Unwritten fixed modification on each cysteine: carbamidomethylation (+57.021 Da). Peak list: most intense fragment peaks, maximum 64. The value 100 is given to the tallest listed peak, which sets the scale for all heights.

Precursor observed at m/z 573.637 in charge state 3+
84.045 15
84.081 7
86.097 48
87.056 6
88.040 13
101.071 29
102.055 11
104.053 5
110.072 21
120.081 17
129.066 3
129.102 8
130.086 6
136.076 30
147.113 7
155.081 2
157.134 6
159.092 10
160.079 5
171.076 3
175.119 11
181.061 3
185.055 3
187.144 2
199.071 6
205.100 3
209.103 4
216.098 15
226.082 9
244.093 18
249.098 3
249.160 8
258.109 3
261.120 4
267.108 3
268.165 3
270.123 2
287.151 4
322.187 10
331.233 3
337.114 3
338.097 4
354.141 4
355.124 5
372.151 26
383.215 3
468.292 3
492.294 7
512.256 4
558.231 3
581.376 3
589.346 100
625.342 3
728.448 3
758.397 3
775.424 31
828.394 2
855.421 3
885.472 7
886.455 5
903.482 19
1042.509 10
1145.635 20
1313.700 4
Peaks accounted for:
84.045 → E-H2O immonium
84.081 → K-NH3 immonium
86.097 → L/I immonium
102.055 → E immonium
110.072 → H immonium
120.081 → F immonium
129.102 → y1-H2O
130.086 → y1-NH3
136.076 → Y immonium
147.113 → y1
249.160 → a2
322.187 → int LHA
331.233 → y3
468.292 → y4
581.376 → y5
728.448 → y6
828.394 → b7
1313.700 → y11
Best match: LYEHGVEYFLHAIK (99%)
Molecular formula: C83H119N19O21; Share of listed intensity explained: 32%; Source protein: vesicle-fusing ATPase (NEMVEDRAFT_v1g245819, A7SK75); Residues: 31-44

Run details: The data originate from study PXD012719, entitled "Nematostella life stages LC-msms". Sampled organism(s): Nematostella vectensis. Proteins were subjected to digestion with trypsin. The data come from Q Exactive. These are deconvoluted peaks, so an ion of higher charge, the precursor included, can appear at its 1+ m/z.